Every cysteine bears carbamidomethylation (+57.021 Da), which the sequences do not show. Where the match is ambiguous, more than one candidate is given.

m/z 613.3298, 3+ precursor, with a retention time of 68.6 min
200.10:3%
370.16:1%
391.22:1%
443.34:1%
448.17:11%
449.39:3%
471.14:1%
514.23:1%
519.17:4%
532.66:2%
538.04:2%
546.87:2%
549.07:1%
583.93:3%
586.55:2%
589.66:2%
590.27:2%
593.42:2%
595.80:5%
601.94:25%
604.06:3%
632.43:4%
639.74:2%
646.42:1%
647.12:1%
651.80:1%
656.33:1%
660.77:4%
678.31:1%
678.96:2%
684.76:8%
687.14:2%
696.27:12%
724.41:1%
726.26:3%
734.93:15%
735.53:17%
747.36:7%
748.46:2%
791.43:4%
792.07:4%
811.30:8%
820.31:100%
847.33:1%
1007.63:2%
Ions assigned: 448.17 (y4), 519.17 (y5), 632.43 (y6), 747.36 (y7), 684.76 (y13(2+)), 734.93 (y14(2+)), 791.43 (y15(2+)), 820.31 (y16(2+)), 200.10 (b2), 604.06 (b12(2+)), 696.27 (b14(2+)), 748.46 (y7+i)
Proposed sequence: AQGITGTLHLVDLAGSER
Conf.: 99%
Cleavages seen: 8 of 17 | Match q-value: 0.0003 | Neutral mass: 1836.968 Da | Order not fixed by the main ion series: A1-Q2, G6-V11, G15-R18

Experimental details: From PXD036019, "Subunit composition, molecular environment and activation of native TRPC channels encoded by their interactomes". The study covers Mus musculus and Rattus norvegicus. The sample: material: brain plasma membrane-enriched fraction; extract: solubilised in ComplexioLyte CL-91. The sample was digested using trypsin. Fragments were measured at unit resolution, so match them within 0.5 m/z.